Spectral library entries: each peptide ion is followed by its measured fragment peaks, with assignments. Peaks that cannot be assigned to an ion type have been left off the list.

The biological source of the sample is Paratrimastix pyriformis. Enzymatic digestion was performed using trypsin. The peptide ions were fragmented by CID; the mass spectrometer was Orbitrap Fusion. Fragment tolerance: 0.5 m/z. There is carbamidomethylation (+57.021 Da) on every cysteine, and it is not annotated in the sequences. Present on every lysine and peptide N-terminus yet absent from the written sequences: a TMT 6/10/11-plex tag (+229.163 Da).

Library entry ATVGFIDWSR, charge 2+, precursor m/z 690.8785
273.23 3 a1
301.24 5 b1
402.26 8 b2
430.23 4 y3-H2O
448.26 85 y3
449.22 3 y3 isotope
473.36 3 a3
501.34 8 b3
546.22 2 y4-NH3
558.32 7 b4
563.18 3 y4
677.39 4 a5
681.87 22 p-H2O++
705.37 14 b5
818.50 12 b6
823.51 3 y6
880.51 14 y7
881.48 1 y7 isotope
933.57 100 b7
979.57 7 y8
1080.71 14 y9
1119.70 4 b8
1206.83 4 b9
Est. probability: 0.99

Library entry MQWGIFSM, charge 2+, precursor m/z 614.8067
237.17 31 y2
366.14 5 y3-H2O
384.22 58 y3
489.37 19 b2
605.70 81 p-H2O++
675.26 13 b3
732.49 8 b4
740.28 7 y6
845.39 100 b5
868.55 7 y7
992.61 51 b6
1079.48 8 b7
Est. probability: 0.99

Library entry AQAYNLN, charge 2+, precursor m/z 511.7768
228.21 6 y2-H2O
246.18 17 y2
343.23 4 y3-NH3
360.31 13 y3
429.28 6 b2
500.30 18 b3
501.28 3 b3 isotope
503.15 82 p-H2O++
523.21 5 y4
594.46 13 y5
663.34 27 b4
777.61 69 b5
890.55 100 b6
Est. probability: 0.99

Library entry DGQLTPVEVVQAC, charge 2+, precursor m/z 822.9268
250.17 18 y2
360.19 9 y3-H2O
378.24 29 y3
477.27 20 y4
530.30 6 b3
576.26 10 y5
625.36 3 b4-H2O
643.35 22 b4
705.28 16 y6
744.44 100 b5
814.10 9 p-H2O++
901.58 77 y8
940.57 29 b7
1002.45 17 y9
1069.72 30 b8
1168.74 48 b9
1169.84 6 b9 isotope
1249.73 3 b10-H2O
1267.83 75 b10
1268.88 8 b10 isotope
1395.89 47 b11
1396.89 6 b11 isotope
1466.87 11 b12
Est. probability: 0.99

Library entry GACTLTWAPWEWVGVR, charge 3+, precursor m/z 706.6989
274.26 4 y2
331.25 9 y3
366.79 3 b5++
413.25 4 y4-NH3
417.26 10 b6++
430.33 4 y4
510.31 16 b7++
514.78 71 y8++
518.29 1 b3
536.82 10 b8-H2O++
545.81 59 b8++
550.31 17 y9++
616.39 10 y5
619.36 4 b4
643.44 10 y10++
693.79 6 y11++
732.42 12 b5
745.46 6 y6
815.43 18 b6-H2O
833.48 13 b6
844.94 6 b12++
894.51 18 b13++
923.09 8 b14++
931.42 4 y7
972.59 21 b15++
1019.66 11 b7
1028.76 100 y8
1099.67 13 y9
1285.82 3 y10
1386.84 2 y11
Est. probability: 0.99